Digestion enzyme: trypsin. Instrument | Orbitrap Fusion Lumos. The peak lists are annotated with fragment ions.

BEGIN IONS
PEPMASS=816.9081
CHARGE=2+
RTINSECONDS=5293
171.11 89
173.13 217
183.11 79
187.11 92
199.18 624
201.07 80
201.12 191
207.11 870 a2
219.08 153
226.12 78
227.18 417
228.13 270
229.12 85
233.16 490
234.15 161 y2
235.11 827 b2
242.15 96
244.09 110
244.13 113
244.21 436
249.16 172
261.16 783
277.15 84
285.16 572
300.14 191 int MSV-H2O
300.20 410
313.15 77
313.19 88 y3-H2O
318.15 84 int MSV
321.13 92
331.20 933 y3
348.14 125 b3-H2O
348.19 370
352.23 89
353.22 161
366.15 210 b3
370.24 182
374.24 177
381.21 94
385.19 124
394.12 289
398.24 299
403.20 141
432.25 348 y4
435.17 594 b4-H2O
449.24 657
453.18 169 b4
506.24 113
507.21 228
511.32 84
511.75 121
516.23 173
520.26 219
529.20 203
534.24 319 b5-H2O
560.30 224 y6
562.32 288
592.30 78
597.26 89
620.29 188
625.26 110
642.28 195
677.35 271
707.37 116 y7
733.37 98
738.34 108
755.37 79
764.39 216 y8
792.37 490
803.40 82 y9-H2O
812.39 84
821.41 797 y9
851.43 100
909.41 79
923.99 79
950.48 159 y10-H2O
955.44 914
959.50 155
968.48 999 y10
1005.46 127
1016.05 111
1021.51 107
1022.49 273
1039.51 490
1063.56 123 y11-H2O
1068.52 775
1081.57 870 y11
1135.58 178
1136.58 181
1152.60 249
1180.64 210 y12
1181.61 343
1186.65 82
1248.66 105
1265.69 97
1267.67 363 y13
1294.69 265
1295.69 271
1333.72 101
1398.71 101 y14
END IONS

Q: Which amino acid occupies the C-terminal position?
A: Lysine [K].

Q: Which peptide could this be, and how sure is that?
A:
- SFMSVIFGGFGATPSK (0.99)
Probable second peptide in the scan: INGIIDQNNGILILYDDITSNK/3 at m/z 816.10, with b2 228.13, b3 285.16, y3 348.19, b4 398.24, y4 449.24, b5 511.32, y5 562.32, y6 677.35, y7 792.37, y8 955.44, b10 1039.51, y9 1068.52, b11 1152.60, y10 1181.61, b12 1265.69, y11 1294.69